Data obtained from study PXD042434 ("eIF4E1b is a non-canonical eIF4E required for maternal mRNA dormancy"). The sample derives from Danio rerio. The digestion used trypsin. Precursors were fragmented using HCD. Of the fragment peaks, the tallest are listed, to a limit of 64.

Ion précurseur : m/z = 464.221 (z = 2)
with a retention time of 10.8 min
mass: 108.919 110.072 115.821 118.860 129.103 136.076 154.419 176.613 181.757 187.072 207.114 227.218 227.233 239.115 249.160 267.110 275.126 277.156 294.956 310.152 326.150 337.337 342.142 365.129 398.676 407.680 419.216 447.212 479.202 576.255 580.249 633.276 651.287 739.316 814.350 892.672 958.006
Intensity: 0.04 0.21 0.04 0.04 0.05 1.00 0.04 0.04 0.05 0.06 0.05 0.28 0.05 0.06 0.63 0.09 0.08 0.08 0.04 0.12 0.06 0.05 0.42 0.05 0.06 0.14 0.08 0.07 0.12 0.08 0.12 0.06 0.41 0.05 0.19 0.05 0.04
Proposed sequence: LYATHHEG
Reliability: 99%
Chemical formula: C41H58N12O13; Monoisotopic mass: 926.4246 Da; Source protein: T-complex protein 1 subunit theta isoform X1 (cct8, A0ACD6B7F7); Organism: Danio rerio; Precursor neutral mass: 926.427 Da; Specificity: one end was not made by the enzyme
Fragment assignments:
- y3, 342.142
- y4, 479.202
- y5, 580.249
- y6, 651.287
- y6(2+), 326.150
- y7, 814.350
- y7(2+), 407.680
- b2, 277.156
- y2-H2O, 187.072
- y6-H2O, 633.276
- y7-H2O(2+), 398.676
- a2, 249.160
- internal TH, 239.115
- internal HE, 267.110
- internal HH, 275.126
- internal ATH, 310.152
- internal ATHH, 447.212
- imm H, 110.072
- imm Y, 136.076